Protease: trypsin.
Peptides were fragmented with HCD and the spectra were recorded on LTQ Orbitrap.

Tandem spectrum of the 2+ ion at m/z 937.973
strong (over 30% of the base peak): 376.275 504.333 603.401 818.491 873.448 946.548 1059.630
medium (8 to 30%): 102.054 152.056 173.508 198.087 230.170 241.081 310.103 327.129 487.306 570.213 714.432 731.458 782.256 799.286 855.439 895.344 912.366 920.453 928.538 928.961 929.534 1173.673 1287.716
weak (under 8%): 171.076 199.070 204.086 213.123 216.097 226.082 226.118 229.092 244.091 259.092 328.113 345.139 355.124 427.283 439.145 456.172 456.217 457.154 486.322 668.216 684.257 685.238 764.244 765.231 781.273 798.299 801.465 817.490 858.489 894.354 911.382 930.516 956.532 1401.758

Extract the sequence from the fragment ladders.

The 2+ precursor at m/z 937.973 corresponds to a neutral mass of 1873.931 Da.

y fragments, read from the C-terminus, starting with one water and one proton (19.018):
y1 376.275: +357.257 = K(+229.16)
y2 504.333: +128.058 = Q
y3 603.401: +99.068 = V
y4 731.458: +128.057 = Q
y5 818.491: +87.033 = S
y6 946.548: +128.057 = Q
y7 1059.630: +113.082 = L/I
y8 1173.673: +114.043 = N
y9 1287.716: +114.043 = N
y10 1401.758: +114.042 = N
Between the last y ion and the whole peptide (MH+): 473.18 = an open gap

With a proton (1.007) as the starting point, the b ladder from the N-terminus reads:
b2 216.097: +215.090 = a gap (could be N + T, or Q + S, in either order)
b3 345.139: +129.042 = E

The complement of y 1401.758 lies 129.05 from b 345.139: E

Reading, N- to C-terminus: [215.090 Da]EENNNLQSQVQK[TMT6plex] (unresolved stretches are given as masses). Each L may be isoleucine.

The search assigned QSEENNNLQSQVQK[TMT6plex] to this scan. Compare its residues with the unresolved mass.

QS weighs 215.091, for the gap of 215.090.
Total: 1873.933 Da calculated, 1873.931 Da from the precursor.

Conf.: 99%
Explained peaks:
* 102.05 = imm. E
* 198.09 = b2-18
* 199.07 = b2-17
* 216.10 = b2
* 226.08 = EN-18 internal
* 229.09 = NN internal
* 230.17 = whole tag
* 241.08 = EE-18 internal
* 244.09 = EN internal
* 259.09 = EE internal
* 327.13 = b3-18
* 328.11 = b3-17
* 345.14 = b3
* 376.28 = y1
* 456.17 = b4-18
* 456.22 = NNNL internal
* 457.15 = b4-17
* 486.32 = y2-18
* 487.31 = y2-17
* 504.33 = y2
* 570.21 = b5-18
* 603.40 = y3
* 684.26 = b6-18
* 685.24 = b6-17
* 714.43 = y4-17
* 731.46 = y4
* 798.30 = b7-18
* 799.29 = b7-17
* 801.47 = y5-17
* 818.49 = y5
* 911.38 = b8-18
* 912.37 = b8-17
* 928.54 = y6-18
* 928.96 = p-18^2
* 946.55 = y6
* 1059.63 = y7
* 1173.67 = y8
* 1287.72 = y9
* 1401.76 = y10